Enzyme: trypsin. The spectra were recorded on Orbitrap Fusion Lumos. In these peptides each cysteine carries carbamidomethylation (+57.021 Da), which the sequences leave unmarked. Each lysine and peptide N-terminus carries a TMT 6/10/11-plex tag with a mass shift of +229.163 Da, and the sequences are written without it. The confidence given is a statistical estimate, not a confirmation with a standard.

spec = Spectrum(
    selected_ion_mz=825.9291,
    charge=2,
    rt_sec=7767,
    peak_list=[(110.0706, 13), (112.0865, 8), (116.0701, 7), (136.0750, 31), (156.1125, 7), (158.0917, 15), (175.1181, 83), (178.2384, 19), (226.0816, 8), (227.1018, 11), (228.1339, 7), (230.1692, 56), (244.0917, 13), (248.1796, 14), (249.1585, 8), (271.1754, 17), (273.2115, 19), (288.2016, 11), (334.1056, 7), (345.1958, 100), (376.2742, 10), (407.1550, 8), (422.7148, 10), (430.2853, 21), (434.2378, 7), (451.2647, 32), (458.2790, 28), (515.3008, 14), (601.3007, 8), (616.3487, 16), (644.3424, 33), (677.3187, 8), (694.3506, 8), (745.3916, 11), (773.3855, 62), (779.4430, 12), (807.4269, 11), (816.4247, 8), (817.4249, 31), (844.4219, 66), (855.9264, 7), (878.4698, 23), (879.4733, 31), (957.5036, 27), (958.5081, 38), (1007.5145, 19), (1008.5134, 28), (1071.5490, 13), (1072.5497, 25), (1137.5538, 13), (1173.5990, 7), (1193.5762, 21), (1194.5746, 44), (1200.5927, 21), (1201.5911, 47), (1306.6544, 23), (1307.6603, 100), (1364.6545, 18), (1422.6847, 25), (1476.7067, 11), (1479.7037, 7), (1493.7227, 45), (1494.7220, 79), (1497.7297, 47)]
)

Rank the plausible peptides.
DLGEEALNEYLR - 99%

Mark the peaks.
112.09 -> immonium R-NH3; 136.08 -> immonium Y; 158.09 -> y1-NH3; 175.12 -> y1; 226.08 -> internal NE-H2O; 228.13 -> internal LN; 230.17 -> whole tag; 244.09 -> internal NE; 271.18 -> y2-NH3; 288.20 -> y2; 345.20 -> b1; 407.16 -> internal NEY; 430.29 -> a2; 434.24 -> y3-NH3; 451.26 -> y3; 458.28 -> b2; 515.30 -> b3; 616.35 -> a4; 644.34 -> b4; 677.32 -> y5-NH3; 694.35 -> y5; 745.39 -> a5; 773.39 -> b5; 807.43 -> y6; 816.42 -> a6; 844.42 -> b6; 878.47 -> y7; 957.50 -> b7; 1007.51 -> y8; 1071.55 -> b8; 1193.58 -> y10; 1200.59 -> b9; 1306.65 -> y11